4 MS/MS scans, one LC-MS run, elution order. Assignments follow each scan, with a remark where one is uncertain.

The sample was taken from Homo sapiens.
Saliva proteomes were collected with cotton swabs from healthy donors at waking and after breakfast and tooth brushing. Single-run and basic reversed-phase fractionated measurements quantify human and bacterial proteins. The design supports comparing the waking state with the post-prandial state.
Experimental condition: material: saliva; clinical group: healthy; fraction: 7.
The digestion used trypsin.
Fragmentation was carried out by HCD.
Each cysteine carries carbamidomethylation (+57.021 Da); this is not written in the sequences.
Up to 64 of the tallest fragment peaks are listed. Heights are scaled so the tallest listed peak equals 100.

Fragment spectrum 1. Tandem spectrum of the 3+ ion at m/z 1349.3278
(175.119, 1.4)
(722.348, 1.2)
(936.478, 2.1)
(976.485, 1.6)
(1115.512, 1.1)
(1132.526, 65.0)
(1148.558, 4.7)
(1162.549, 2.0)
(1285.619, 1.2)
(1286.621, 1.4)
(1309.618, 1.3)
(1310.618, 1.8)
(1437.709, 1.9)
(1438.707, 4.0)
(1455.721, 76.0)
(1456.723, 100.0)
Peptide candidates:
#1 [Acetyl]-M[Oxidation]SQLERNIETIINTFHQYSVKLGHPDTLNQGEFK - 60%
Observed mass: 4044.962 Da
Peak annotations:
(175.119, 1.4) "?"
(722.348, 1.2) "y6"
(936.478, 2.1) "y8"
(976.485, 1.6) "?"
(1115.512, 1.1) "?"
(1132.526, 65.0) "?"
(1148.558, 4.7) "y10"
(1162.549, 2.0) "?"
(1285.619, 1.2) "y11"
(1286.621, 1.4) "y11 13C"
(1309.618, 1.3) "?"
(1310.618, 1.8) "?"
(1437.709, 1.9) "y13-H2O"
(1438.707, 4.0) "y13-NH3"
(1455.721, 76.0) "y13"
(1456.723, 100.0) "y13 13C"

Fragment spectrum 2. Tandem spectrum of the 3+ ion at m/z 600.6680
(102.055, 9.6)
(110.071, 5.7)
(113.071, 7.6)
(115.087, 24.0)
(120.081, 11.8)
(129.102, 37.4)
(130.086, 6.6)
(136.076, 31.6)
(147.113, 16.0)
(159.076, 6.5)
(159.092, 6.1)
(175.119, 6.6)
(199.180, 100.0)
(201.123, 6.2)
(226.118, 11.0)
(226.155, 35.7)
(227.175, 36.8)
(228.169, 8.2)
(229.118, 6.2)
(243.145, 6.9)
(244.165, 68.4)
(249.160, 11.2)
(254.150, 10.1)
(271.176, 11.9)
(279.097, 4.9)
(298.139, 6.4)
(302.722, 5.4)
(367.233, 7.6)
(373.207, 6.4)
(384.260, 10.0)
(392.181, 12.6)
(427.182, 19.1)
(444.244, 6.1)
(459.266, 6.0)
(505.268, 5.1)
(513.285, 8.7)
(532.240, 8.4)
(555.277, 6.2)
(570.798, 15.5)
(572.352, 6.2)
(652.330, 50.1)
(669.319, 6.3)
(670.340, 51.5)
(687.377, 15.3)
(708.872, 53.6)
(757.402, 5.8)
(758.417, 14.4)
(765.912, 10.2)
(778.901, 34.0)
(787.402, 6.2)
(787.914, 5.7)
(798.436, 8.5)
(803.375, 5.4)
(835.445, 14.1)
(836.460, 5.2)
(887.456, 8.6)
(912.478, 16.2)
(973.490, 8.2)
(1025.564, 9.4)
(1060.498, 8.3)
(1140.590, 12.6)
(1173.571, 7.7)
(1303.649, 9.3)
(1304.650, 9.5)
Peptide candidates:
#1 LLR[Deamidated]IYDLNKPEAEPK - 99%
Mods: citrullination on R3 | Calculated monoisotopic mass: 1798.9829 Da | Protein: Serine-threonine kinase receptor-associated protein (STRAP, Q9Y3F4) | Observed mass: 1798.982 Da | Stretches of unproven order: P10-E11
Peak annotations:
(102.055, 9.6) "Imm-E"
(110.071, 5.7) "?"
(113.071, 7.6) "?"
(115.087, 24.0) "?"
(120.081, 11.8) "?"
(129.102, 37.4) "y1-H2O"
(130.086, 6.6) "y1-NH3"
(136.076, 31.6) "Imm-Y"
(147.113, 16.0) "y1"
(159.076, 6.5) "?"
(159.092, 6.1) "?"
(175.119, 6.6) "?"
(199.180, 100.0) "a2"
(201.123, 6.2) "internal-DL-CO"
(226.118, 11.0) "?"
(226.155, 35.7) "y2-H2O"
(227.175, 36.8) "b2"
(228.169, 8.2) "?"
(229.118, 6.2) "internal-DL"
(243.145, 6.9) "internal-NK"
(244.165, 68.4) "y2"
(249.160, 11.2) "?"
(254.150, 10.1) "?"
(271.176, 11.9) "internal-LR[Deamidated]"
(279.097, 4.9) "internal-YD"
(298.139, 6.4) "internal-PEA"
(302.722, 5.4) "?"
(367.233, 7.6) "b3-NH3"
(373.207, 6.4) "y3"
(384.260, 10.0) "b3"
(392.181, 12.6) "internal-IYD"
(427.182, 19.1) "internal-PEAE"
(444.244, 6.1) "y4"
(459.266, 6.0) "?"
(505.268, 5.1) "internal-IYDL"
(513.285, 8.7) "y9^2+"
(532.240, 8.4) "?"
(555.277, 6.2) "y5-H2O"
(570.798, 15.5) "y10^2+"
(572.352, 6.2) "?"
(652.330, 50.1) "y11^2+"
(669.319, 6.3) "?"
(670.340, 51.5) "y6"
(687.377, 15.3) "?"
(708.872, 53.6) "y12^2+"
(757.402, 5.8) "?"
(758.417, 14.4) "?"
(765.912, 10.2) "?"
(778.901, 34.0) "y13-NH3^2+"
(787.402, 6.2) "?"
(787.914, 5.7) "?"
(798.436, 8.5) "y7"
(803.375, 5.4) "?"
(835.445, 14.1) "y14-NH3^2+"
(836.460, 5.2) "?"
(887.456, 8.6) "?"
(912.478, 16.2) "y8"
(973.490, 8.2) "?"
(1025.564, 9.4) "y9"
(1060.498, 8.3) "?"
(1140.590, 12.6) "y10"
(1173.571, 7.7) "?"
(1303.649, 9.3) "y11"
(1304.650, 9.5) "y11 13C"

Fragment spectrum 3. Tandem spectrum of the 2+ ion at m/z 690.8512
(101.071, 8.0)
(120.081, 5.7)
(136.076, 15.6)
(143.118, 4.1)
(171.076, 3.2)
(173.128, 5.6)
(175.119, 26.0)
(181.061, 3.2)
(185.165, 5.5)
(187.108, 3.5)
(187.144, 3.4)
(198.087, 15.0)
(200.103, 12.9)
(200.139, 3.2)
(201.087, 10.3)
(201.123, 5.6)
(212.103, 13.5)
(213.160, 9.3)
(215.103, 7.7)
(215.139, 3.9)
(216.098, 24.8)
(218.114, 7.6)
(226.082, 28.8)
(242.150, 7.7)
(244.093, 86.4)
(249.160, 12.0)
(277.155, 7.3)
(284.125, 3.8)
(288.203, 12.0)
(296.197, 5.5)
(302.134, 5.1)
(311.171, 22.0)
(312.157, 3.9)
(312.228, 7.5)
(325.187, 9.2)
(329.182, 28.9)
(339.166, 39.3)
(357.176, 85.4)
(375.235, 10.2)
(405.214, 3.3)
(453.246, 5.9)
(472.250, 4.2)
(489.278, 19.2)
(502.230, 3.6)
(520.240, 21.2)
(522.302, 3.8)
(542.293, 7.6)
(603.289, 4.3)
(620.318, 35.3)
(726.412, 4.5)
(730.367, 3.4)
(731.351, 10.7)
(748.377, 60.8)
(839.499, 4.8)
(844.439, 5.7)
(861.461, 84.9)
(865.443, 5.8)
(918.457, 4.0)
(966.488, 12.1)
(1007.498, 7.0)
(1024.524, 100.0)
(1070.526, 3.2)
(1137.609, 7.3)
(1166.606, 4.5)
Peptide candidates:
#1 [Acetyl]-NSLYLQMNSLR - 99%
Mods: acetylation on the N-terminus | Calculated monoisotopic mass: 1379.6867 Da | Observed mass: 1379.688 Da | Stretches of unproven order: N1-S2
Peak annotations:
(101.071, 8.0) "Imm-Q"
(120.081, 5.7) "?"
(136.076, 15.6) "Imm-Y"
(143.118, 4.1) "?"
(171.076, 3.2) "?"
(173.128, 5.6) "internal-SL-CO"
(175.119, 26.0) "y1"
(181.061, 3.2) "?"
(185.165, 5.5) "?"
(187.108, 3.5) "?"
(187.144, 3.4) "?"
(198.087, 15.0) "?"
(200.103, 12.9) "?"
(200.139, 3.2) "?"
(201.087, 10.3) "?"
(201.123, 5.6) "internal-SL"
(212.103, 13.5) "?"
(213.160, 9.3) "?"
(215.103, 7.7) "?"
(215.139, 3.9) "?"
(216.098, 24.8) "a2"
(218.114, 7.6) "?"
(226.082, 28.8) "b2-H2O"
(242.150, 7.7) "internal-LQ"
(244.093, 86.4) "b2"
(249.160, 12.0) "internal-LY-CO"
(277.155, 7.3) "internal-LY"
(284.125, 3.8) "?"
(288.203, 12.0) "y2"
(296.197, 5.5) "?"
(302.134, 5.1) "?"
(311.171, 22.0) "?"
(312.157, 3.9) "?"
(312.228, 7.5) "?"
(325.187, 9.2) "?"
(329.182, 28.9) "a3"
(339.166, 39.3) "b3-H2O"
(357.176, 85.4) "b3"
(375.235, 10.2) "y3"
(405.214, 3.3) "internal-YLQ"
(453.246, 5.9) "?"
(472.250, 4.2) "y4-NH3"
(489.278, 19.2) "y4"
(502.230, 3.6) "b4-H2O"
(520.240, 21.2) "b4"
(522.302, 3.8) "?"
(542.293, 7.6) "?"
(603.289, 4.3) "y5-NH3"
(620.318, 35.3) "y5"
(726.412, 4.5) "?"
(730.367, 3.4) "y6-H2O"
(731.351, 10.7) "y6-NH3"
(748.377, 60.8) "y6"
(839.499, 4.8) "?"
(844.439, 5.7) "y7-NH3"
(861.461, 84.9) "y7"
(865.443, 5.8) "?"
(918.457, 4.0) "?"
(966.488, 12.1) "?"
(1007.498, 7.0) "y8-NH3"
(1024.524, 100.0) "y8"
(1070.526, 3.2) "?"
(1137.609, 7.3) "y9"
(1166.606, 4.5) "?"

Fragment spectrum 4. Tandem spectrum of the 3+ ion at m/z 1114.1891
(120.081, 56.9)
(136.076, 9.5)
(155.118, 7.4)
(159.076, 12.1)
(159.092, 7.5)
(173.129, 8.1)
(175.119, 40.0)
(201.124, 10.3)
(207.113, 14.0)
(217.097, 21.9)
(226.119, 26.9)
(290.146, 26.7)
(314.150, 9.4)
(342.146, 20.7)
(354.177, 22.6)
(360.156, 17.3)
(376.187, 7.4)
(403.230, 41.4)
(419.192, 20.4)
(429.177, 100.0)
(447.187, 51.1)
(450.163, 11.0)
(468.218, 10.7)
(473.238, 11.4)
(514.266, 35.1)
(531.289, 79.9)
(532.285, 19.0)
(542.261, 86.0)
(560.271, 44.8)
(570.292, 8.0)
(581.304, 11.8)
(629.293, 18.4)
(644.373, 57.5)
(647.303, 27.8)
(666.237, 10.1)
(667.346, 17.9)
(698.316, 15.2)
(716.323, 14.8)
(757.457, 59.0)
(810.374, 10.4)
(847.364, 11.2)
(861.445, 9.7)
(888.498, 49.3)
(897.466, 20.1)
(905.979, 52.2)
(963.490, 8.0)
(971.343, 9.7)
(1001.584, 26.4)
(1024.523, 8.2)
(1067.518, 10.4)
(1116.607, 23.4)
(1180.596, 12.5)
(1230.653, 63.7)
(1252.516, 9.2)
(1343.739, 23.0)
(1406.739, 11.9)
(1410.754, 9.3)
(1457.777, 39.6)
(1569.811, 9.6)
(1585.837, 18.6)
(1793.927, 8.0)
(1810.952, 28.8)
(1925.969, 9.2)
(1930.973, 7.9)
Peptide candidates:
#1 [Gln->pyro-Glu]-QTFSISSMSENGYDPQQNLNDLMLLQLDR - 99%
Mods: cyclisation to pyroglutamate on the N-terminus | Calculated monoisotopic mass: 3339.5388 Da | Protein: Azurocidin (AZU1, P20160) | Observed mass: 3339.545 Da | Stretches of unproven order: Q1-F3, S7-G12, P15-Q16
Peak annotations:
(120.081, 56.9) "Imm-F"
(136.076, 9.5) "Imm-Y"
(155.118, 7.4) "?"
(159.076, 12.1) "?"
(159.092, 7.5) "?"
(173.129, 8.1) "internal-SI-CO"
(175.119, 40.0) "y1"
(201.124, 10.3) "internal-SI"
(207.113, 14.0) "?"
(217.097, 21.9) "?"
(226.119, 26.9) "internal-PQ"
(290.146, 26.7) "y2"
(314.150, 9.4) "?"
(342.146, 20.7) "b3-H2O"
(354.177, 22.6) "internal-PQQ"
(360.156, 17.3) "b3"
(376.187, 7.4) "?"
(403.230, 41.4) "y3"
(419.192, 20.4) "a4"
(429.177, 100.0) "b4-H2O"
(447.187, 51.1) "b4"
(450.163, 11.0) "internal-NGYD"
(468.218, 10.7) "internal-PQQN"
(473.238, 11.4) "?"
(514.266, 35.1) "y4-NH3"
(531.289, 79.9) "y4"
(532.285, 19.0) "?"
(542.261, 86.0) "b5-H2O"
(560.271, 44.8) "b5"
(570.292, 8.0) "?"
(581.304, 11.8) "internal-PQQNL"
(629.293, 18.4) "b6-H2O"
(644.373, 57.5) "y5"
(647.303, 27.8) "b6"
(666.237, 10.1) "?"
(667.346, 17.9) "?"
(698.316, 15.2) "?"
(716.323, 14.8) "b7-H2O"
(757.457, 59.0) "y6"
(810.374, 10.4) "?"
(847.364, 11.2) "b8-H2O"
(861.445, 9.7) "?"
(888.498, 49.3) "y7"
(897.466, 20.1) "y15-NH3^2+"
(905.979, 52.2) "y15^2+"
(963.490, 8.0) "y16^2+"
(971.343, 9.7) "?"
(1001.584, 26.4) "y8"
(1024.523, 8.2) "?"
(1067.518, 10.4) "?"
(1116.607, 23.4) "y9"
(1180.596, 12.5) "?"
(1230.653, 63.7) "y10"
(1252.516, 9.2) "b12"
(1343.739, 23.0) "y11"
(1406.739, 11.9) "?"
(1410.754, 9.3) "?"
(1457.777, 39.6) "y12"
(1569.811, 9.6) "?"
(1585.837, 18.6) "y13"
(1793.927, 8.0) "y15-NH3"
(1810.952, 28.8) "y15"
(1925.969, 9.2) "y16"
(1930.973, 7.9) "?"